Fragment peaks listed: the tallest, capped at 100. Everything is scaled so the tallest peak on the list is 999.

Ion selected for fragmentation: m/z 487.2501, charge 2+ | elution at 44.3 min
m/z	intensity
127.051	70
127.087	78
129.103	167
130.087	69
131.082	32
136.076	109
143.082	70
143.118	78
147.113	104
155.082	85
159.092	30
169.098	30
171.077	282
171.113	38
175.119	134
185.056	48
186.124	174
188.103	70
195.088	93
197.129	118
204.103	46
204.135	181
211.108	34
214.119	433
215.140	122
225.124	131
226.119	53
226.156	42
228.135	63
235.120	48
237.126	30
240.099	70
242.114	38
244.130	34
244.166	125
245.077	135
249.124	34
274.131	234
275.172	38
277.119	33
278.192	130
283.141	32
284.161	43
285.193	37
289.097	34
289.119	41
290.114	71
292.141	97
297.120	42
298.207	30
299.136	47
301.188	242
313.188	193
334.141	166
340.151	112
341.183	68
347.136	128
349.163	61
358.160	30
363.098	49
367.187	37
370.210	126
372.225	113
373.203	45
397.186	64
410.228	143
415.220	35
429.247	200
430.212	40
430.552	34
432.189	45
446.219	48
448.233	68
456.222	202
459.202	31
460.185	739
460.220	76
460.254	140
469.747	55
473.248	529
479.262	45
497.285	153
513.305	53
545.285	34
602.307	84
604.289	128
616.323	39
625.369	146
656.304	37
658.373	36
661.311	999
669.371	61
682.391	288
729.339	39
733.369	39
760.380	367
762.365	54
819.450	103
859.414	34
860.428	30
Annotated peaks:
  175.119 y1
  186.124 a2
  214.119 b2
  237.126 y4++
  285.193 a3
  299.136 int. P(ox)GQ
  313.188 b3
  370.210 b4
  456.222 y4-NH3
  473.248 y4
  604.289 y5
  661.311 y6
  760.380 y7
ID: (carb)-GIVGMP(ox)GQR
Assignment confidence: fairly high, 90%
PTMs: carbamylation on the N-terminus and oxidation on P6; Chemical formula: C39H68N14O13S; Calculated mass: 972.4811 Da; Mass error: +4.7 ppm; Matched intensity: 31%; Source protein: Collagen alpha-2(V) chain (COL5A2, P05997); Organism: Homo sapiens; Neutral mass: 972.486 Da

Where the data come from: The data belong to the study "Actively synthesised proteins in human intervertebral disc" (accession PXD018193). Organism of origin: Homo sapiens. Enzyme used for proteolysis: trypsin. Spectra were acquired by HCD fragmentation; the instrument was Orbitrap Fusion Lumos.